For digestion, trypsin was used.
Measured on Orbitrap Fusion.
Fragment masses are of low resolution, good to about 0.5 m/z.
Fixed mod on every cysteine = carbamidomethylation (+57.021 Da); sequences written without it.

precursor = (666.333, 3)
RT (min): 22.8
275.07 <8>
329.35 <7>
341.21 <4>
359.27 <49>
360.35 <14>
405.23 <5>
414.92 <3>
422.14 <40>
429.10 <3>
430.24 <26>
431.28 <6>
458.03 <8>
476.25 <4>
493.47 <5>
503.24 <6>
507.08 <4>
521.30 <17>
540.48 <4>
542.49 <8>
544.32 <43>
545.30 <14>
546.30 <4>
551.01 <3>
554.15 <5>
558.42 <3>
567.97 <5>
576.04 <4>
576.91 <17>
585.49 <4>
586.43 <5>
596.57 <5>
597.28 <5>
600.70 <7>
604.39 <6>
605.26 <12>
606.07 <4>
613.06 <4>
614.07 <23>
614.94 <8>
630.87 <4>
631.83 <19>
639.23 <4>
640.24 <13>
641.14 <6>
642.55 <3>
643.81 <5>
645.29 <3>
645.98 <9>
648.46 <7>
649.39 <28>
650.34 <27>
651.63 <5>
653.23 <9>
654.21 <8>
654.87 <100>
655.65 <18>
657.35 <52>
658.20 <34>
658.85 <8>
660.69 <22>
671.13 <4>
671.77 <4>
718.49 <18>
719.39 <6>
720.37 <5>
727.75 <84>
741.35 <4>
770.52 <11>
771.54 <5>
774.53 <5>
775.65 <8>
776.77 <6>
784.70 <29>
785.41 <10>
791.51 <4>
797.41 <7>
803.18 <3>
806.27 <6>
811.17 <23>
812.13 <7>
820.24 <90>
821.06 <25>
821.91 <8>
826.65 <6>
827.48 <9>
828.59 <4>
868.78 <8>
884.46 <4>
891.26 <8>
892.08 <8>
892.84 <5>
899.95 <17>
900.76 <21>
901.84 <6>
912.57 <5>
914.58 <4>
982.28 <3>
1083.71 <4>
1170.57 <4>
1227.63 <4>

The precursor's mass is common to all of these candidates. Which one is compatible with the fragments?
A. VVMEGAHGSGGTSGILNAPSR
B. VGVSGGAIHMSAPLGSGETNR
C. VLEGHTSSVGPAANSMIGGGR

A, sequence VVMEGAHGSGGTSGILNAPSR.

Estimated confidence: very strong
Identified fragments: 820.24 b18++, 727.75 b16++, 657.35 y6, 359.27 y3, 544.32 y5, 784.70 b17++, 430.24 y4, 811.17 b18-H2O++, 660.69 precursor-H2O+++, 718.49 b16-H2O++, 576.91 b13-H2O++, 899.95 y19++, 545.30 y5 13C, 360.35 y3 13C, 605.26 b14-H2O++, 770.52 y7, 827.48 y8, 775.65 b17-H2O++, 542.49 b12++, 431.28 y4 13C, 771.54 y7 13C, 1170.57 b13, 341.21 y3-H2O, 1227.63 b14, 914.58 y9, 828.59 y8 13C, 741.35 y16++